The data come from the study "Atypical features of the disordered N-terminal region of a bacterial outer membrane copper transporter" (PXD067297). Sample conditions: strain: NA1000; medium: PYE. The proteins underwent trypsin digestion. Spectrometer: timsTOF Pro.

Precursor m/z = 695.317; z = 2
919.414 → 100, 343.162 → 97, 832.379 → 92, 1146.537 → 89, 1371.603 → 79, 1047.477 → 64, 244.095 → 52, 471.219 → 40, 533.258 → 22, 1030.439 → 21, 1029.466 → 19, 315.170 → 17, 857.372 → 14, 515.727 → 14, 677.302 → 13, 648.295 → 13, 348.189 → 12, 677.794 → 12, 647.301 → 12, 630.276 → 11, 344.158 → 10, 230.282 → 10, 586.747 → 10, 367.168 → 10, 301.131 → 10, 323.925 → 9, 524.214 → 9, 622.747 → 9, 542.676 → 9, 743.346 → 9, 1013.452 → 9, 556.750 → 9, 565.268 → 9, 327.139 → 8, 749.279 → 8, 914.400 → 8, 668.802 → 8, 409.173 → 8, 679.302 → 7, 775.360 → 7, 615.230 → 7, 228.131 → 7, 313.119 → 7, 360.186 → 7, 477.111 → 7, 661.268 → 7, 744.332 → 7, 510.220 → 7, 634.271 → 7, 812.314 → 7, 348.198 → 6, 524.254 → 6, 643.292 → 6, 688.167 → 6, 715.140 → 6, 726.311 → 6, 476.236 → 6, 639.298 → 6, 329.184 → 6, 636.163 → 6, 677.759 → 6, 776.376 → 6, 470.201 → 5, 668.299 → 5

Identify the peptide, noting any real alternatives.
NEVQSGQNGEEAK, very strong

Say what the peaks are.
244.095 = b2; 315.170 = a3; 329.184 = y3-H2O; 343.162 = b3; 471.219 = b4; 476.236 = y4; 515.727 = y10-NH3++; 533.258 = y5; 565.268 = y11-NH3++; 630.276 = y6-NH3; 647.301 = y6; 726.311 = b7-NH3; 775.360 = y7; 832.379 = y8; 857.372 = b8; 914.400 = b9; 919.414 = y9; 1029.466 = y10-H2O; 1030.439 = y10-NH3; 1047.477 = y10; 1146.537 = y11